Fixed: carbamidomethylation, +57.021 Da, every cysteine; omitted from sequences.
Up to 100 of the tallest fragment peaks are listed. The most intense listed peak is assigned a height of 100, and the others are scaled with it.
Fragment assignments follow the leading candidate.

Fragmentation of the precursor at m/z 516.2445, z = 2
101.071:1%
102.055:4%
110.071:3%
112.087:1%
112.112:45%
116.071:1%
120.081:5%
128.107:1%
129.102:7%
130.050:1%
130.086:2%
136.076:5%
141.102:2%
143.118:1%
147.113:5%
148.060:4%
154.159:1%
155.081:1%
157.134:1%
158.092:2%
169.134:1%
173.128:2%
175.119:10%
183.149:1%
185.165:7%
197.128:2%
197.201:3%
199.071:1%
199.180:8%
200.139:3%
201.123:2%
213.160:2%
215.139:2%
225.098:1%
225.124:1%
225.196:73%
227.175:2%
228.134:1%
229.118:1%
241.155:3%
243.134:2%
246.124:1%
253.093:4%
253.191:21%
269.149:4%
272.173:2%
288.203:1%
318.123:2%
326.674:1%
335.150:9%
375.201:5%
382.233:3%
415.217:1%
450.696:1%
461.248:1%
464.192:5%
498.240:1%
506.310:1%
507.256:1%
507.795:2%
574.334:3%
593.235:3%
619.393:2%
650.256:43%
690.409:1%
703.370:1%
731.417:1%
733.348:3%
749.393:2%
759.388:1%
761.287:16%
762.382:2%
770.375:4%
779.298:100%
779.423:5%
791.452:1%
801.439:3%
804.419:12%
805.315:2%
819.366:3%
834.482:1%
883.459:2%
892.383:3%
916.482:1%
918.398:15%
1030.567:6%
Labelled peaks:
175.119 → y1
335.150 → y2
464.192 → y3
593.235 → y4
650.256 → y5
779.298 → y6
892.383 → y7
253.191 → b2
382.233 → b3
158.092 → y1-NH3
318.123 → y2-NH3
761.287 → y6-H2O
112.112 → a1
225.196 → a2
215.139 → internal LE-CO
225.124 → internal LE-H2O
243.134 → internal LE
102.055 → immonium E
112.087 → immonium R-NH3
Call: (+26)-LLEGEECR, 0.75
Neutral mass: 1030.474 Da

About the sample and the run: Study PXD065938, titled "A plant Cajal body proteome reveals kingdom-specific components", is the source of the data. The sample was taken from Nicotiana benthamiana. Recorded for this sample: material: leaf nuclear fractions and isolated Cajal bodies; extract: fluorescence-activated sorted nuclei and particles, crosslink reversed; method: label-free, Orbitrap Exploris 480, top20 HCD; pooled peak list. Enzyme: trypsin. The peak lists were processed by MaxQuant, which moves fragments of known charge to their 1+ m/z.